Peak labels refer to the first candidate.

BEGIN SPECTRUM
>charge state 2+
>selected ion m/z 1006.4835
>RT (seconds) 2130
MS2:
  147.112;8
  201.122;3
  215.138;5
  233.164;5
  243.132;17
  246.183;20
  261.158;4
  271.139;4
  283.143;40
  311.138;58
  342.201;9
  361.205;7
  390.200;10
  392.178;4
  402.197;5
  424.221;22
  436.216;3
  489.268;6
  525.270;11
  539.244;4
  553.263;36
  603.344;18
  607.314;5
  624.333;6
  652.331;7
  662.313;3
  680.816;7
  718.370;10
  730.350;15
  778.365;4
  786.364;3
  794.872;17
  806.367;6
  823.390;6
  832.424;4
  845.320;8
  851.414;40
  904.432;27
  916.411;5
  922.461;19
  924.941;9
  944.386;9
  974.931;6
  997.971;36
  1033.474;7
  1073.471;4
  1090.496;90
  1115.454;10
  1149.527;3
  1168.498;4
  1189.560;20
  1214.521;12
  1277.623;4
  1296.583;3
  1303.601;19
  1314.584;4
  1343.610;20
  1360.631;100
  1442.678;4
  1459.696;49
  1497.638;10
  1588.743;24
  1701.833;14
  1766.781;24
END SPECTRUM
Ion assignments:
* 147.112 = y(1)
* 215.138 = int(LE-CO)
* 233.164 = int(FL-CO)
* 243.132 = int(LE)
* 246.183 = y(2)
* 261.158 = int(FL)
* 271.139 = int(VGN)
* 283.143 = a(2)
* 311.138 = b(2)
* 342.201 = int(LEV)
* 361.205 = y(3)
* 390.200 = int(FLE)
* 424.221 = b(3)
* 489.268 = int(FLEV)
* 525.270 = a(4)
* 553.263 = b(4)
* 603.344 = y(5)
* 624.333 = a(5)
* 652.331 = b(5)
* 680.816 = y(13)++
* 718.370 = y(6)
* 730.350 = y(14)++
* 786.364 = y(15)-NH3++
* 794.872 = y(15)++
* 806.367 = b(7)-NH3
* 823.390 = b(7)
* 851.414 = y(16)++
* 904.432 = y(8)
* 922.461 = b(8)
* 924.941 = y(17)++
* 997.971 = precursor-NH3++
* 1033.474 = y(9)
* 1073.471 = y(10)-NH3
* 1090.496 = y(10)
* 1189.560 = y(11)
* 1303.601 = y(12)
* 1343.610 = y(13)-NH3
* 1360.631 = y(13)
* 1442.678 = y(14)-NH3
* 1459.696 = y(14)
* 1588.743 = y(15)
* 1701.833 = y(16)
* 1766.781 = b(16)
Sequences that fit:
#1 YFLEVGNVGEGEDNKDVK | near certain
Modified residues: none
Calculated monoisotopic mass: 2010.9535 Da
Mass error: -0.5 ppm
Matched intensity: 88%
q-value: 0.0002

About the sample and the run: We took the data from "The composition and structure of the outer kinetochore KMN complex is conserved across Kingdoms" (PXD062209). The sample material stems from Arabidopsis thaliana. Sample conditions: material: cell suspension culture; extract: GSrhino affinity purification, on-bead digest. Digestion of the proteins employed trypsin. The spectra were recorded on Q Exactive.